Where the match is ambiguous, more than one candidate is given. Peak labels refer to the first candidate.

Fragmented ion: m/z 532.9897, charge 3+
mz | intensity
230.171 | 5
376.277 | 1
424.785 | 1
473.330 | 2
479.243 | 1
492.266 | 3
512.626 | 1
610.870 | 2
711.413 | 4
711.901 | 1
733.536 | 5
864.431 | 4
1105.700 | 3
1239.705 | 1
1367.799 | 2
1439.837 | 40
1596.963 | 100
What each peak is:
cleaved tag: 230.17
y1+: 376.28
y3++: 424.79
b2+: 492.27
y7++: 610.87
y2+: 733.54
b6+: 864.43
y6+: 1105.70
precursor+: 1596.96
Peptide: [TMT6plex]-FDSGLN[Deamidated]K[TMT6plex]K[TMT6plex] - 90%
Modifications: a TMT 6/10/11-plex tag on the N-terminus, deamidation on N6, a TMT 6/10/11-plex tag on K7 and a TMT 6/10/11-plex tag on K8; Molecular formula: C64[13C]12H124N13[15N]3O20; Monoisotopic mass: 1595.9491 Da; Precursor mass error: -1.2 ppm; Cleavages seen: 5 of 7; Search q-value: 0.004; Protein's organism: Mus musculus; Residues whose order the peaks leave open: S3-L5

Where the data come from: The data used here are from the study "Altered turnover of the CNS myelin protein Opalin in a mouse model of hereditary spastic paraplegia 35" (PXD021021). The sample material stems from Mus musculus. Experimental condition: material: brain myelin; mixed conditions: wild type and FA2H knockout at 6, 13 and 17 months. The proteins were cleaved with trypsin. MS/MS acquired on LTQ Orbitrap Velos. The software merged each recognised isotope cluster into one peak at charge 1.